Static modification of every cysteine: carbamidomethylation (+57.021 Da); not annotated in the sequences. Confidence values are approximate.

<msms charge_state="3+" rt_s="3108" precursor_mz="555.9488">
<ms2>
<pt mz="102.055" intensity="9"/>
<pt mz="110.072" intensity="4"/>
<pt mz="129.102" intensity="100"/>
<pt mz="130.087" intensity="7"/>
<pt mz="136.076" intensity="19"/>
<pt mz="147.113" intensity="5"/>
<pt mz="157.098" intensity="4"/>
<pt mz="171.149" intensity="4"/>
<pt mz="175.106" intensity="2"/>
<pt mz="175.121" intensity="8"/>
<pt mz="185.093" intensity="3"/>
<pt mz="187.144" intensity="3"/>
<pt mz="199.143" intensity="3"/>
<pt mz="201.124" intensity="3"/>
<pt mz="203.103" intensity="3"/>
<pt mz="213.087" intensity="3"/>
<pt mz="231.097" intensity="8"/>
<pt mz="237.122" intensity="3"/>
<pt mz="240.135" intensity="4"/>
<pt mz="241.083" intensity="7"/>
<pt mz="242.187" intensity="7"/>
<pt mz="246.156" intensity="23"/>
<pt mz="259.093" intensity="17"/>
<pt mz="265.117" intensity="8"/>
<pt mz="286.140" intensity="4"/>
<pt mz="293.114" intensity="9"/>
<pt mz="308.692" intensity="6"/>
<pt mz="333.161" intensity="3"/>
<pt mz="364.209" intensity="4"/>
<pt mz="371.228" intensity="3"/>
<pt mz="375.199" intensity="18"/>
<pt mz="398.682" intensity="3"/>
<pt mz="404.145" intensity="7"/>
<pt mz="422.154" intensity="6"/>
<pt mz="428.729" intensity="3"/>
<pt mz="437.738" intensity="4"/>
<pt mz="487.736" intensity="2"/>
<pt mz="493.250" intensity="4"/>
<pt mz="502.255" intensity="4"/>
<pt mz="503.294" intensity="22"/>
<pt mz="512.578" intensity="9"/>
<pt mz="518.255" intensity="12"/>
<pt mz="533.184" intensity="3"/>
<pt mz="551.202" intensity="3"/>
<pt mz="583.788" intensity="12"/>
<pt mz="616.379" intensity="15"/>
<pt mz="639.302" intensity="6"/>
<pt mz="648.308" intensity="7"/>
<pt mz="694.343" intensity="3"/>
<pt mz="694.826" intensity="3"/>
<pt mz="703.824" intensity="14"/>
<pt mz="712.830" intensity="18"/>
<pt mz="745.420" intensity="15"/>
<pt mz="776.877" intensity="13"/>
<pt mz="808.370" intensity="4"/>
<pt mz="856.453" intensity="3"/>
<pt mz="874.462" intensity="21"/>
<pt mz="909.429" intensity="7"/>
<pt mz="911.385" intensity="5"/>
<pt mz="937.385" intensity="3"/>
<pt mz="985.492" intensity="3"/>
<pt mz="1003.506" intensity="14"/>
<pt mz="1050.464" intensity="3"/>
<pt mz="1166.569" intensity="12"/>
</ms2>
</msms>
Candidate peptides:
1) VK[Methyl]EEYEEELKEAR (0.70)
Neutral mass: 1664.825 Da
Ion assignments: y1 at 175.121 | y2 at 246.156 | y3 at 375.199 | y4 at 503.294 | y5 at 616.379 | y5++ at 308.692 | y6 at 745.420 | y7 at 874.462 | y7++ at 437.738 | y8 at 1003.506 | y8++ at 502.255 | y9 at 1166.569 | y9++ at 583.788 | y10++ at 648.308 | y11++ at 712.830 | b2 at 242.187 | b3 at 371.228 | b8 at 1050.464 | y6-H2O++ at 364.209 | y7-H2O at 856.453 | y7-H2O++ at 428.729 | y8-H2O at 985.492 | y8-H2O++ at 493.250 | y10-H2O++ at 639.302 | y11-H2O++ at 703.824 | internal EE-CO at 231.097 | internal EE-H2O at 241.083 | internal EE at 259.093 | internal EY-CO at 265.117 | internal EY at 293.114 | internal EEY-H2O at 404.145 | internal EEY at 422.154 | internal EEYE at 551.202 | imm(E) at 102.055 | imm(Y) at 136.076

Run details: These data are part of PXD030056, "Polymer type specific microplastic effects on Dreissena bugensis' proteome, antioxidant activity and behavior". The sample was taken from Dreissena rostriformis bugensis. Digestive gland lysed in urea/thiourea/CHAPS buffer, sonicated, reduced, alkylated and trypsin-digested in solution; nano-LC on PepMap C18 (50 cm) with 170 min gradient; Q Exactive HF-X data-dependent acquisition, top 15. Sample conditions: material: digestive gland. For digestion, trypsin was used. The instrument in this experiment was Q Exactive HF-X.